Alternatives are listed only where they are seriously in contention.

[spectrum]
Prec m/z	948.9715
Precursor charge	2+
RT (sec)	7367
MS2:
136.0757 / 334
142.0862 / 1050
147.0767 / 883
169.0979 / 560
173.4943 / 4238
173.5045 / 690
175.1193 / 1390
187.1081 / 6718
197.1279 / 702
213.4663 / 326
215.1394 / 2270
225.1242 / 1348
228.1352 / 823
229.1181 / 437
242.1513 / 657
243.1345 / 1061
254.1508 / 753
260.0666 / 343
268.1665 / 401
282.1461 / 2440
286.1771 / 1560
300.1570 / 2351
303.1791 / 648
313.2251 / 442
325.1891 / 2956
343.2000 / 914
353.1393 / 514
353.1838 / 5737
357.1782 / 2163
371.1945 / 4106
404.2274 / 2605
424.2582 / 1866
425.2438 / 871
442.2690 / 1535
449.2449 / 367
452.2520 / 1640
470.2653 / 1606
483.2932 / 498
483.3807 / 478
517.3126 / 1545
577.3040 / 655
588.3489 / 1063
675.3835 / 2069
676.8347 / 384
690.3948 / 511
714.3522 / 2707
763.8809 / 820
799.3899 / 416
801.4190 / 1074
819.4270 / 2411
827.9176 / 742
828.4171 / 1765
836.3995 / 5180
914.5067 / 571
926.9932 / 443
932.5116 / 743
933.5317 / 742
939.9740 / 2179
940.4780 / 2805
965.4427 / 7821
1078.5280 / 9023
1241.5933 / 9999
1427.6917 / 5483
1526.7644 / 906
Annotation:
m/z 175.1193: y1 +R
m/z 303.1791: y2 +Q
m/z 404.2274: y3 +T
m/z 517.3126: y4 +L
m/z 588.3489: y5 +A
m/z 675.3835: y6 +S
m/z 836.3995: y7 +C[+58.0055]
m/z 965.4427: y8 +E
m/z 1078.5280: y9 +L
m/z 1241.5933: y10 +Y
m/z 1427.6917: y11 +K[+58.0055]
m/z 714.3522: y11++
m/z 1526.7644: y12 +V
m/z 763.8809: y12++
m/z 827.9176: y14++ +GA
m/z 243.1345: b2 +EI
m/z 300.1570: b3 +G
m/z 371.1945: b4 +A
m/z 470.2653: b5 +V
m/z 819.4270: b7 +K[+58.0055]Y
m/z 932.5116: b8 +L
m/z 225.1242: b2-H2O
m/z 282.1461: b3-H2O
m/z 353.1838: b4-H2O
m/z 452.2520: b5-H2O
m/z 801.4190: b7-H2O
m/z 914.5067: b8-H2O
m/z 215.1394: a2
m/z 343.2000: a4
m/z 442.2690: a5
m/z 939.9740: precursor-H2O++
m/z 940.4780: precursor-NH3++
m/z 228.1352: int GAV
m/z 242.1513: int IGA
m/z 286.1771: int VK[+58.0055]
m/z 449.2449: int VK[+58.0055]Y
m/z 136.0757: immonium Y
Top candidate: EIGAVK[+58.0055]YLEC[+58.0055]SALTQR [likely]

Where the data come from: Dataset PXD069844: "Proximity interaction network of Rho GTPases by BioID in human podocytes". The sample originates from Homo sapiens. Protein cleavage by trypsin. The instrument in this experiment was Orbitrap Fusion.